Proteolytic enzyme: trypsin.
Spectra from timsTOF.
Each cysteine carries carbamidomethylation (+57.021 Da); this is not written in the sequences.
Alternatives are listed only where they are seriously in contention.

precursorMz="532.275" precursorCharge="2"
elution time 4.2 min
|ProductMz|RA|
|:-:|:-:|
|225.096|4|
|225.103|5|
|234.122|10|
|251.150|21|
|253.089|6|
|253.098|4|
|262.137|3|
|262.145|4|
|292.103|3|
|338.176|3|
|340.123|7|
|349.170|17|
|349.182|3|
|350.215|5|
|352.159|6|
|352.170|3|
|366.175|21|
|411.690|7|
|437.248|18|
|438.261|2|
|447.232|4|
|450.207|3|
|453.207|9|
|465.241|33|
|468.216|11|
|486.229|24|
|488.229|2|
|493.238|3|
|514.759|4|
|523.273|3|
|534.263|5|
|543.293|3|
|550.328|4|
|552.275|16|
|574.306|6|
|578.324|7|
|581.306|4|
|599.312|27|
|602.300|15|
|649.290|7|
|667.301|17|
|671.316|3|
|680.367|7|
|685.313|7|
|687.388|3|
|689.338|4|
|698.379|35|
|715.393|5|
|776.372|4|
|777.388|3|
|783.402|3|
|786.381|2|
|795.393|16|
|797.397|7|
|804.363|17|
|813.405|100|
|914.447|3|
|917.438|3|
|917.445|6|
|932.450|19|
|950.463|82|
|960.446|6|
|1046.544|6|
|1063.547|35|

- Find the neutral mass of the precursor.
  Multiplying (m/z − 1.00728) by 2 gives a neutral mass of 1062.535 Da.

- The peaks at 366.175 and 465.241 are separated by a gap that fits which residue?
  The spacing comes out at 99.066. That corresponds to valine (V), residue mass 99.068.

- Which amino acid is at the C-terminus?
  K = lysine.

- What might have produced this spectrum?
  LHDVLHSDK - confident

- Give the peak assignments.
  262.137	y2+
349.170	y3+
486.229	y4+
599.312	y5+
698.379	y6+
813.405	y7+
950.463	y8+
251.150	b2+
366.175	b3+
465.241	b4+
578.324	b5+
715.393	b6+
917.445	b8+
468.216	y4-H2O+
581.306	y5-H2O+
680.367	y6-H2O+
795.393	y7-H2O+
932.450	y8-H2O+
447.232	b4-H2O+
338.176	a3+
437.248	a4+
550.328	a5+
687.388	a6+
523.273	precursor-H2O++
1063.547	precursor+
225.096	HS internal
340.123	HSD internal
350.215	VLH internal
352.159	HDV internal
453.207	LHSD internal